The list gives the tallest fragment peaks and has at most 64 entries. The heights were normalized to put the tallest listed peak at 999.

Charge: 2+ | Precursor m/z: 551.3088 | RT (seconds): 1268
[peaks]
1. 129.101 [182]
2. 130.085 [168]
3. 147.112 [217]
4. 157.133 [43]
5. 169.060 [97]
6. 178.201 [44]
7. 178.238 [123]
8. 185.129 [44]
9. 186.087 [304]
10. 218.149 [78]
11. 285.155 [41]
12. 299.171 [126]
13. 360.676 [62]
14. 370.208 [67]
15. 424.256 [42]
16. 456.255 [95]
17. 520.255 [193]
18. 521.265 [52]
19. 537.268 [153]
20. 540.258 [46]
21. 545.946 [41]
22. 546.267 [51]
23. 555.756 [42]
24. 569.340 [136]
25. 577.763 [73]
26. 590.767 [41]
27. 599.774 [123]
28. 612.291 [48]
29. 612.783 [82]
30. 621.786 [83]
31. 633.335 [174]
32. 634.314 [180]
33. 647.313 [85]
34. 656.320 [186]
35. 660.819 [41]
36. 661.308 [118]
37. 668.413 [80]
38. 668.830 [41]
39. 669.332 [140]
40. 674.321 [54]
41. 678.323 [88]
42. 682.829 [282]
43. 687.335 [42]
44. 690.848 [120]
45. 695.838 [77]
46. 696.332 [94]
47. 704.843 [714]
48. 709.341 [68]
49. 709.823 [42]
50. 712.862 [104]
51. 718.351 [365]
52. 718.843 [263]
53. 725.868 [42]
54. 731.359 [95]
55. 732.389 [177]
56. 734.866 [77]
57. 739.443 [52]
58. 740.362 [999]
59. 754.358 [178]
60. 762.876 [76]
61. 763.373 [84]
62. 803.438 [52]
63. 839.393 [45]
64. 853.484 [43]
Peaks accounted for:
m/z 157.133: a2
m/z 185.129: b2
m/z 299.171: b3
m/z 370.208: b4
m/z 456.255: y4-CH4SO
m/z 520.255: y4
m/z 569.340: y5-CH4SO
m/z 633.335: y5
m/z 668.413: y6-CH4SO
m/z 739.443: y7-CH4SO
m/z 803.438: y7
m/z 853.484: y8-CH4SO
Potential peptides:
- LANAVLPTM(ox)R [strong]
Modifications: oxidation on M9
Theoretical neutral mass: 1100.6012 Da
Mass error: +1.7 ppm
Matched intensity: 14%
Bonds covered: 5 of 9
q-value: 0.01
Protein: Uncharacterized protein (I4F81_006248, A0ACC3C172)
Protein positions: 187-196
Precursor neutral mass: 1100.603 Da
Order taken from the database: L1-A2, P7-R10

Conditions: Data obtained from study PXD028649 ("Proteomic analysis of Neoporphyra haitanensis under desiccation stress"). The sample analysed here came from Pyropia haitanensis. Sample conditions: material: thalli; treatment: desiccation to 5% relative water content. Digest: trypsin. Note that the data were acquired on Orbitrap Fusion Lumos with HCD fragmentation.